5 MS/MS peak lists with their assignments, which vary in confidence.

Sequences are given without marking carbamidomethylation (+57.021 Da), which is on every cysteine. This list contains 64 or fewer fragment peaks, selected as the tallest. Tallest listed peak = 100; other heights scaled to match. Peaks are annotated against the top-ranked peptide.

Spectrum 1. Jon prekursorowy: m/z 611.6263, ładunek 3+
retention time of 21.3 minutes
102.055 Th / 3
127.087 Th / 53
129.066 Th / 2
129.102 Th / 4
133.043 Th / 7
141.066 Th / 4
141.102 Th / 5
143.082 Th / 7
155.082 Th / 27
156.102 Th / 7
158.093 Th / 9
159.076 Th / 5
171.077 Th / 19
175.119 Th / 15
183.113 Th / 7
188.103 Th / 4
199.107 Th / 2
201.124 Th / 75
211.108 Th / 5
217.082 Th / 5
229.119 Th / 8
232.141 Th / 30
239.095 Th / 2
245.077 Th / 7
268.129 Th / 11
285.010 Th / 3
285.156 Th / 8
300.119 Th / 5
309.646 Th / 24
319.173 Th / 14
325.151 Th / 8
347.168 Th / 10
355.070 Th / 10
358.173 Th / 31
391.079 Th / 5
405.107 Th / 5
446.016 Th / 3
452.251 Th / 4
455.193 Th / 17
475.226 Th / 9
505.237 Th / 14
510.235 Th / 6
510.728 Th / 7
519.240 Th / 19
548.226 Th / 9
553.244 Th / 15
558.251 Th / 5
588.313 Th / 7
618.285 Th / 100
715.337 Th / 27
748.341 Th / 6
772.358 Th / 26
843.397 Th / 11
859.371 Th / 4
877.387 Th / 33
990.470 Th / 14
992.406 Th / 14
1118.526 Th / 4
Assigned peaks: [(175.119, "y1 +R"), (232.141, "y2 +G"), (319.173, "y3 +S"), (505.237, "y5 +GE"), (618.285, "y6 +P[+15.9949]"), (309.646, "y6(2+)"), (715.337, "y7 +P"), (358.173, "y7(2+)"), (772.358, "y8 +G"), (843.397, "y9 +A"), (155.082, "b2 +GP"), (268.129, "b3 +P[+15.9949]"), (325.151, "b4 +G"), (553.244, "b6 +PM"), (877.387, "b10"), (990.470, "b11 +L"), (1118.526, "b13 +AG"), (158.093, "y1-17"), (859.371, "b10-18"), (127.087, "a2"), (129.066, "int. AG"), (143.082, "int. P[+15.9949]G-28"), (171.077, "int. P[+15.9949]G"), (183.113, "int. PP[+15.9949]-28"), (211.108, "int. PP[+15.9949]"), (217.082, "int. ES"), (300.119, "int. P[+15.9949]GE"), (452.251, "int. PP[+15.9949]GLA"), (102.055, "imm. E")]
Assignment: GPP[+15.9949]GPMGPP[+15.9949]GLAGPP[+15.9949]GESGR [tentative, 60%]; anything else [tentative, 40%]
Observed mass: 1831.857 Da

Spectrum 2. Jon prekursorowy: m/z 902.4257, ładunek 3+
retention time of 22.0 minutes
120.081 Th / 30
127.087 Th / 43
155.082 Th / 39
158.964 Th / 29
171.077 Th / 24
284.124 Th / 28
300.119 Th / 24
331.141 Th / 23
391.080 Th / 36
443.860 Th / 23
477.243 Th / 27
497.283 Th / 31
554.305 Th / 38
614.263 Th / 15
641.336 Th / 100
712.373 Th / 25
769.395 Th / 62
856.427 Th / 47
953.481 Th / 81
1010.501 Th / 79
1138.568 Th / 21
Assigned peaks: [(497.283, "y5"), (554.305, "y6 +G"), (641.336, "y7 +S"), (712.373, "y8 +A"), (769.395, "y9 +G"), (856.427, "y10 +S"), (953.481, "y11 +P"), (477.243, "y11(2+)"), (1010.501, "y12 +G"), (1138.568, "y13 +Q"), (331.141, "b4-18"), (127.087, "int. GP-28"), (155.082, "int. GP"), (171.077, "int. P[+15.9949]G"), (300.119, "int. P[+15.9949]GE"), (120.081, "imm. F")]
Assignment: GFSGLQGPP[+15.9949]GPP[+15.9949]GSP[+15.9949]GEQGPSGASGPAGPR [doubtful, 30%]; anything else [leaning, 70%]
Observed mass: 2704.255 Da

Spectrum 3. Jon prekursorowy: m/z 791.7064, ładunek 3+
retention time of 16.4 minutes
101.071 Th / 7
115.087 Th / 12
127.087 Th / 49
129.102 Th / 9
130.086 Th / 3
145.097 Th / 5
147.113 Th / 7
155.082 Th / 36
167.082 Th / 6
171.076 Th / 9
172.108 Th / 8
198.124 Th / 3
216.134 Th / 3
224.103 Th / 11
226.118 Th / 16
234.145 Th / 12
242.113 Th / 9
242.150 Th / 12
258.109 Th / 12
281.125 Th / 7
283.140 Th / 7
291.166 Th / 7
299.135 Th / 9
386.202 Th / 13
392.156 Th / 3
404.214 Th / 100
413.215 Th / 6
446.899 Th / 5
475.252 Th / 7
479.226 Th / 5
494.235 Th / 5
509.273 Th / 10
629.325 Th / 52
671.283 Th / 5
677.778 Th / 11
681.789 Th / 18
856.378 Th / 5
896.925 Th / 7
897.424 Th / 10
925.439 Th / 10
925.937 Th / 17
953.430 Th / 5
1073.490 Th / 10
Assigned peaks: [(147.113, "y1 +K"), (234.145, "y2 +S"), (291.166, "y3 +G"), (404.214, "y4 +P[+15.9949]"), (475.252, "y5 +A"), (629.325, "y7 +PG"), (1073.490, "y12"), (896.925, "y20(2+)"), (925.439, "y21(2+) +G"), (155.082, "b2 +GP"), (242.113, "b3 +S"), (299.135, "b4 +G"), (129.102, "y1-18"), (130.086, "y1-17"), (216.134, "y2-18"), (386.202, "y4-18"), (224.103, "b3-18"), (281.125, "b4-18"), (127.087, "a2"), (171.076, "int. GP[+15.9949]"), (198.124, "int. PQ-28"), (226.118, "int. PQ"), (258.109, "int. P[+15.9949]GS"), (283.140, "int. GPQ"), (101.071, "imm. Q"), (897.424, "y20(2+) M+1"), (925.937, "y21(2+) M+1")]
Assignment: GPSGPQGP[+15.9949]GGPP[+15.9949]GPKGNSGEPGAP[+15.9949]GSK [doubtful, 30%]; anything else [leaning, 70%]
Observed mass: 2372.097 Da

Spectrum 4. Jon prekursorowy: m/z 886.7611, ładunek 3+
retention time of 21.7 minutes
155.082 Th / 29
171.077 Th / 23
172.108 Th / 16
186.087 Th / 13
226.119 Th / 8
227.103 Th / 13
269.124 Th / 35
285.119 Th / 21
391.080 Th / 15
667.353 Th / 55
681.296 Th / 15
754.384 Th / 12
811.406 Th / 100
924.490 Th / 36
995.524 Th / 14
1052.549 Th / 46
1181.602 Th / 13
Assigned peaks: none
Assignment: no reliable match
Observed mass: 2657.261 Da

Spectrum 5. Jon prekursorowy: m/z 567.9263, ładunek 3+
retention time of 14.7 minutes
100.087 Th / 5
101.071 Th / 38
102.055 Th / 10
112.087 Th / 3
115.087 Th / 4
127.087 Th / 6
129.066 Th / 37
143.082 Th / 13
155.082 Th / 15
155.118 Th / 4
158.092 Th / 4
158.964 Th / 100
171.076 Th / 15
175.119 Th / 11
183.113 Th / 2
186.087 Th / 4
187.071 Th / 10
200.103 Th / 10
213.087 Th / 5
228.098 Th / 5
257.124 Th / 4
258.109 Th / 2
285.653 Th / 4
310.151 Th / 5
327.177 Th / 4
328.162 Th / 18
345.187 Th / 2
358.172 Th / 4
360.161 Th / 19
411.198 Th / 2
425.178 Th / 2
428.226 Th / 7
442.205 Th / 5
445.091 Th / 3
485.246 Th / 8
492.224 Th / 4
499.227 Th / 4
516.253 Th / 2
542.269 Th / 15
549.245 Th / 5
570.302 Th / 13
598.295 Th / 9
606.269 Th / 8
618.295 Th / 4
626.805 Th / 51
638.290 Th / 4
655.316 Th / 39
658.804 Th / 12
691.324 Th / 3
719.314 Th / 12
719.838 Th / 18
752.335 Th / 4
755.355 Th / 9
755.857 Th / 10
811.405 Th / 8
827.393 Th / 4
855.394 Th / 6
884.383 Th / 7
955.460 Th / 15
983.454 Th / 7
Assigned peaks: [(175.119, "y1 +R"), (492.224, "y4 +P[+15.9949]GM[+15.9949]"), (549.245, "y5 +G"), (606.269, "y6 +G"), (719.314, "y7 +P[+15.9949]"), (360.161, "y7(2+)"), (658.804, "y13(2+)"), (129.066, "b2 +GA"), (200.103, "b3 +A"), (257.124, "b4 +G"), (884.383, "b10"), (983.454, "b11 +V"), (158.092, "y1-17"), (428.226, "y4-64"), (485.246, "y5-64"), (542.269, "y6-64"), (655.316, "y7-64"), (328.162, "y7-64(2+)"), (811.405, "y9-64"), (626.805, "y13-64(2+)"), (101.071, "a2"), (955.460, "a11"), (228.098, "int. P[+15.9949]GG"), (258.109, "int. AGE"), (327.177, "int. P[+15.9949]GR"), (442.205, "int. P[+15.9949]GRD"), (499.227, "int. P[+15.9949]GRDG"), (598.295, "int. P[+15.9949]GRDGV"), (102.055, "imm. E"), (112.087, "imm. R-17")]
Assignment: GAAGEP[+15.9949]GRDGVP[+15.9949]GGP[+15.9949]GM[+15.9949]R [leaning, 70%]; anything else [doubtful, 30%]
Observed mass: 1700.757 Da

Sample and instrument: The sample analysed here came from Homo sapiens. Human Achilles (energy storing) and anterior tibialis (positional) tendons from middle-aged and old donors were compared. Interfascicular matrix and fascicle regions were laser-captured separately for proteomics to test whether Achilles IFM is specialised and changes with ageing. The digest was prepared with trypsin. The measurements were made on Q Exactive.